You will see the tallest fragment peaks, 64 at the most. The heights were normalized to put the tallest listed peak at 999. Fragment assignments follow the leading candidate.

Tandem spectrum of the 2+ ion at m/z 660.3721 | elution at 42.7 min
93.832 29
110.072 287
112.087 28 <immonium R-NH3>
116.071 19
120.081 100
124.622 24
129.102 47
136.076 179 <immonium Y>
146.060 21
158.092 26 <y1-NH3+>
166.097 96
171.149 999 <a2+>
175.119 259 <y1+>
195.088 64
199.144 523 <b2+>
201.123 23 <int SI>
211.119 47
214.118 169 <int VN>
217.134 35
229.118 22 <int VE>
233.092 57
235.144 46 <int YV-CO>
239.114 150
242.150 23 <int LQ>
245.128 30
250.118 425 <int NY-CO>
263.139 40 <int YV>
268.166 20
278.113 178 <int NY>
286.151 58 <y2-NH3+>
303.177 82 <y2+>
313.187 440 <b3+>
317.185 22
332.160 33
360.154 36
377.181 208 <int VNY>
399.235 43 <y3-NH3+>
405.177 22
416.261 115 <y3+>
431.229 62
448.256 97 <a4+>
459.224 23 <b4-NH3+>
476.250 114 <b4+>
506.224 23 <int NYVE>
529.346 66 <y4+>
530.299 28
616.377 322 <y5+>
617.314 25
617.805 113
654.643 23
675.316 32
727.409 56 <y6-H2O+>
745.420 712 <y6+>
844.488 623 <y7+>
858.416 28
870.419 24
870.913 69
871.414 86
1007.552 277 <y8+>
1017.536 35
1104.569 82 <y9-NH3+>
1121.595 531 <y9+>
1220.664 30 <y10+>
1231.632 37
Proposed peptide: VVNYVESILQR - secure
PTMs: none
Molecular formula: C59H98N16O18
Calculated monoisotopic mass: 1318.7245 Da
Mass error: +3.9 ppm
Matched intensity: 80%
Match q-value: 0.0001
Protein's organism: Acetivibrio thermocellus
Neutral mass: 1318.730 Da
Order not fixed by the main ion series: none

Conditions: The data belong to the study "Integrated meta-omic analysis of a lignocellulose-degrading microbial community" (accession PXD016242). The sample: organism: SEM1b microbial consortium (Ruminiclostridium thermocellum, Coprothermobacter proteolyticus, Methanothermobacter thermautotrophicus and others); material: cells from culture; medium: spruce cellulose medium; time: 23 h. The protein sample was treated with trypsin for digestion. MS instrument: Q Exactive | fragmentation: HCD.